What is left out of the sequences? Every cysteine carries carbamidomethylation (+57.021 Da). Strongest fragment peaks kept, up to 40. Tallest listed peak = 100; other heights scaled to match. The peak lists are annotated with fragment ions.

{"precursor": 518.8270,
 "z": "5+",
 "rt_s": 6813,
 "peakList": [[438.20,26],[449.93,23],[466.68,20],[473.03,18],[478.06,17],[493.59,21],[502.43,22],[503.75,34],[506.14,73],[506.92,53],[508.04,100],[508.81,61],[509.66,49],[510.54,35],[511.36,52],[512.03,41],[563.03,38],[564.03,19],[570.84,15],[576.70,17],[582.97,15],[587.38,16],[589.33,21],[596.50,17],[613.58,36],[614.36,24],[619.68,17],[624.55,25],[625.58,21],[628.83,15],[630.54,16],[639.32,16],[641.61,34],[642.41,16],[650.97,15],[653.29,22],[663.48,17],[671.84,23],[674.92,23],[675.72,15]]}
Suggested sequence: not identified

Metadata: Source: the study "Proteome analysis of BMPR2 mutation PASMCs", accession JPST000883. Species of origin: Mus musculus. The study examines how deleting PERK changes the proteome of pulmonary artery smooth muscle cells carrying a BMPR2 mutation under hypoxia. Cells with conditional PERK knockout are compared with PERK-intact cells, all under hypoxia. Conditions of this sample: material: pulmonary artery smooth muscle cells; treatment: hypoxia. Enzymatic digestion was performed using trypsin. Spectra were acquired on Orbitrap Fusion ETD. Fragment m/z values are accurate only to about 0.5.